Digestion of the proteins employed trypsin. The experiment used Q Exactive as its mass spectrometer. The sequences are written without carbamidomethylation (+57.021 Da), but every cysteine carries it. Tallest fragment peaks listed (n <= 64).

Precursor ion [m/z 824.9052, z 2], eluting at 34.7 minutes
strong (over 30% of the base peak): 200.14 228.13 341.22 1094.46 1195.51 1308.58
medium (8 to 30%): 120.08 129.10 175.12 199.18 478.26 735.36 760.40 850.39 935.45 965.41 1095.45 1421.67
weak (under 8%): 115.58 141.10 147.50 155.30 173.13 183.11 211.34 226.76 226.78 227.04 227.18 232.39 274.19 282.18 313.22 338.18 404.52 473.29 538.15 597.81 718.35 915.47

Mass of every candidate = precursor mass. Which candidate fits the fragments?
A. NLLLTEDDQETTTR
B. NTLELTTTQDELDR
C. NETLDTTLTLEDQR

A - NLLLTEDDQETTTR.

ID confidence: 99%
Peak assignments:
y1 175.12
int(LL-CO) 199.18
a2 200.14
int(LL) 227.18
b2 228.13
a3 313.22
b3 341.22
y4 478.26
y6-NH3 718.35
y6 735.36
y7 850.39
y8 965.41
y9 1094.46
y10 1195.51
y11 1308.58
y12 1421.67